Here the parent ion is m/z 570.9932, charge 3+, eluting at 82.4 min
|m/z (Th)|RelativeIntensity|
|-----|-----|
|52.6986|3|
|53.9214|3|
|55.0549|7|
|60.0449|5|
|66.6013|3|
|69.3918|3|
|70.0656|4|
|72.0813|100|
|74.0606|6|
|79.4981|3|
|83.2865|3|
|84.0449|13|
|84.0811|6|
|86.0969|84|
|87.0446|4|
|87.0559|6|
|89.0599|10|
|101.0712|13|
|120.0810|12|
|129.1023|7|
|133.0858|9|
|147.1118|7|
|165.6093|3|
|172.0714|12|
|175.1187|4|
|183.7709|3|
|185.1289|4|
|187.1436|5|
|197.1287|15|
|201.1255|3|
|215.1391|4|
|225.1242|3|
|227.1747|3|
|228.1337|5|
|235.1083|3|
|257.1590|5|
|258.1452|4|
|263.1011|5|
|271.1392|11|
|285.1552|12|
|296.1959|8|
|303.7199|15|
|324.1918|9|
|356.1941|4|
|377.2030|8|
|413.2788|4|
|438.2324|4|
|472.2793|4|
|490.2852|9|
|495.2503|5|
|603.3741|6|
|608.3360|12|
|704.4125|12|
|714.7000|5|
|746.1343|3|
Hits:
#1 [-17.0265]-QLVGNLAQSLTLLTEK, 99%
Monoisotopic mass: 1709.9564 Da
Mass error: +0.8 ppm
Share of listed intensity explained: 77%
Cleavages seen: 9 of 15
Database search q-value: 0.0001
Observed mass: 1709.958 Da
Annotation: 147.1118 = y1, 74.0606 = y1(2+), 377.2030 = y3, 490.2852 = y4, 603.3741 = y5, 704.4125 = y6, 225.1242 = b2, 324.1918 = b3, 495.2503 = b5, 608.3360 = b6, 129.1023 = y1-H2O, 258.1452 = y2-H2O, 472.2793 = y4-H2O, 84.0449 = a1, 197.1287 = a2, 296.1959 = a3, 172.0714 = int(GN), 185.1289 = int(LA), 187.1436 = int(LT-CO), 215.1391 = int(LT), 227.1747 = int(LL), 228.1337 = int(NL), 271.1392 = int(VGN), 285.1552 = int(GNL), 356.1941 = int(GNLA), 60.0449 = imm(S), 72.0813 = imm(V), 84.0811 = imm(K-NH3), 86.0969 = imm(L/I), 87.0559 = imm(N), 101.0712 = imm(Q)

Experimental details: Sample from Fructobacillus tropaeoli. Digestion: trypsin. Instrument: Q Exactive HF; fragmentation: HCD.